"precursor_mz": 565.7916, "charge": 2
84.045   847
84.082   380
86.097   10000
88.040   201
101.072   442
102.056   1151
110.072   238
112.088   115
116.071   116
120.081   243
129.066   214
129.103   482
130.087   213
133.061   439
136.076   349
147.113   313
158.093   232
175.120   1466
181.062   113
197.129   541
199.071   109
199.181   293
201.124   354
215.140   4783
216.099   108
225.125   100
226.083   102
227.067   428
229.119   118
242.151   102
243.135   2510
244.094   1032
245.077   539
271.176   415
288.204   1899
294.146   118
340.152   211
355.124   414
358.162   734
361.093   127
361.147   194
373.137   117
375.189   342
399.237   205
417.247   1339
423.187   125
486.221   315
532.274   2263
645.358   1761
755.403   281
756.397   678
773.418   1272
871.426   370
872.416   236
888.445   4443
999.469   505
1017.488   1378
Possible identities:
1. LEDQIDELR, probability 0.99
Chemical formula: C47H79N13O19
Calculated mass: 1129.5615 Da
Share of listed intensity explained: 89%
Cleavages seen: 8 of 8
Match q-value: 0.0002
From protein: Myosin-2 heavy chain (mhcA, P08799)
Protein positions: 1844-1852
Measured neutral mass: 1129.569 Da
Residues whose order the peaks leave open: none
Annotated peaks:
m/z 175.12: y1 +R
m/z 288.20: y2 +L
m/z 417.25: y3 +E
m/z 532.27: y4 +D
m/z 645.36: y5 +I
m/z 773.42: y6 +Q
m/z 888.45: y7 +D
m/z 1017.49: y8 +E
m/z 243.14: b2 +LE
m/z 358.16: b3 +D
m/z 486.22: b4 +Q
m/z 158.09: y1-17
m/z 271.18: y2-17
m/z 399.24: y3-18
m/z 755.40: y6-18
m/z 756.40: y6-17
m/z 871.43: y7-17
m/z 999.47: y8-18
m/z 225.13: b2-18
m/z 340.15: b3-18
m/z 215.14: a2
m/z 201.12: internal ID-28
m/z 216.10: internal DQ-28
m/z 227.07: internal ED-18
m/z 229.12: internal ID
m/z 242.15: internal QI
m/z 244.09: internal DQ
m/z 245.08: internal ED
m/z 355.12: internal EDQ-18
m/z 373.14: internal EDQ
m/z 84.05: E-18 immonium
m/z 86.10: L/I immonium
m/z 88.04: D immonium
m/z 101.07: Q immonium
m/z 102.06: E immonium
m/z 112.09: R-17 immonium

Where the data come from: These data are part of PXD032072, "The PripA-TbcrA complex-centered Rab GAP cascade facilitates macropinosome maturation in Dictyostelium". Origin (species): Dictyostelium discoideum. For digestion, trypsin was used. For these measurements the instrument was Q Exactive and fragmentation was done by HCD.